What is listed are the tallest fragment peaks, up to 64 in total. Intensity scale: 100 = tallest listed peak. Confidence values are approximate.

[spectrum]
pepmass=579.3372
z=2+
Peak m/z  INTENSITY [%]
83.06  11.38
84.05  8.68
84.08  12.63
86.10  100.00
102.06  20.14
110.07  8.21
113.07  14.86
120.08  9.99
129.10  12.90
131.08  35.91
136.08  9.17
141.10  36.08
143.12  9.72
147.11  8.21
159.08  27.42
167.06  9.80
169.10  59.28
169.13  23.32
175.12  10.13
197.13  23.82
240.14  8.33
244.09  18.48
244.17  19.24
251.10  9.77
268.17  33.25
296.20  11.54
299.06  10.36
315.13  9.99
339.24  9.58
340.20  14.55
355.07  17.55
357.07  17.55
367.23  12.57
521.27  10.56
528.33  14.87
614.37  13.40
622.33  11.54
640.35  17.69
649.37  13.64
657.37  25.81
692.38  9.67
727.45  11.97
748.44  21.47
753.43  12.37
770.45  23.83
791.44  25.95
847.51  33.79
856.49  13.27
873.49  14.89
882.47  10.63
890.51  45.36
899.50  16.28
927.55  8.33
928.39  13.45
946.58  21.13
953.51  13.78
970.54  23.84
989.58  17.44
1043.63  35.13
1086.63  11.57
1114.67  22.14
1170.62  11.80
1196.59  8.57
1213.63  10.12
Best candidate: APVVVK(carb)NYPK
ID confidence: 0.90
Molecular formula: C54H88N14O14; Theoretical neutral mass: 1156.6604 Da; Organism: Enterobacter cloacae; Order not shown by the fragments: N7-Y8
Identified fragments: 84.08 immonium K-NH3 | 129.10 y1-H2O | 136.08 immonium Y | 141.10 a2 | 147.11 y1 | 169.10 b2 | 244.17 y2 | 268.17 b3 | 296.20 internal PVV | 339.24 a4 | 367.23 b4 | 521.27 y4 | 692.38 y5 | 791.44 y6 | 873.49 y7-NH3 | 890.51 y7 | 989.58 y8 | 1086.63 y9

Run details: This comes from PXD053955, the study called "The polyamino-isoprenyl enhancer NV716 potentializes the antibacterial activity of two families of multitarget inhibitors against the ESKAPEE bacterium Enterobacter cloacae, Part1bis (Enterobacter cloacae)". The sample derives from Enterobacter cloacae. Peptides were produced with trypsin as the protease. Measurements were performed with Q Exactive Plus as the instrument. Fragments with a clear isotope pattern were recalculated as singly charged ions.